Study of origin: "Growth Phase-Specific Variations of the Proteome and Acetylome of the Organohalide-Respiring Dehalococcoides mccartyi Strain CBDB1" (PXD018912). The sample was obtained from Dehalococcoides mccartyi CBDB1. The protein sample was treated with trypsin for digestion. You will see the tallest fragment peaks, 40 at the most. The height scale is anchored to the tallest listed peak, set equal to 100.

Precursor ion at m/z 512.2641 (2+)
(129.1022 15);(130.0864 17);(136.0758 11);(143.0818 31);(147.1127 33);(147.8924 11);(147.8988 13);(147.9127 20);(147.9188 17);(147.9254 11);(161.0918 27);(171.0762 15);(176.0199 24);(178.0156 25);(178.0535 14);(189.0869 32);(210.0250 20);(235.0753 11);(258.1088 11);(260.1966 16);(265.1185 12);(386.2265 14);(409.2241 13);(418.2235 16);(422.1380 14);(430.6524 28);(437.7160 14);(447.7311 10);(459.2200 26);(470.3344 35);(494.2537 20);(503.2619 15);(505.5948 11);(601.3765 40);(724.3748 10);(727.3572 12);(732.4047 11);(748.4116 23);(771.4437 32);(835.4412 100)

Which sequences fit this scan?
{"STSM[Oxidation]MPIIK": "high", "STSMM[Oxidation]PIIK": "very low"}
The site of the modification is ambiguous.

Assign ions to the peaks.
m/z 129.1022: y1-H2O
m/z 130.0864: y1-NH3
m/z 147.1127: y1
m/z 161.0918: a2
m/z 171.0762: b2-H2O
m/z 189.0869: b2
m/z 235.0753: internal SM[Oxidation]
m/z 258.1088: b3-H2O
m/z 260.1966: y2
m/z 386.2265: y7-CH4SO(2+)
m/z 418.2235: y7(2+)
m/z 470.3344: y4
m/z 503.2619: prec-H2O(2+)
m/z 601.3765: y5
m/z 748.4116: y6
m/z 771.4437: y7-CH4SO
m/z 835.4412: y7

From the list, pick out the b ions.
b2.

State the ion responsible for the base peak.
It is y7 at m/z 835.4412: the last 7 residues (SMMPIIK), charge 1+.

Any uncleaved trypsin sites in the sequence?
None were missed.

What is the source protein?
Tubulin-like protein CetZ (cetZ, A0A916NUN7), residues 359 to 367.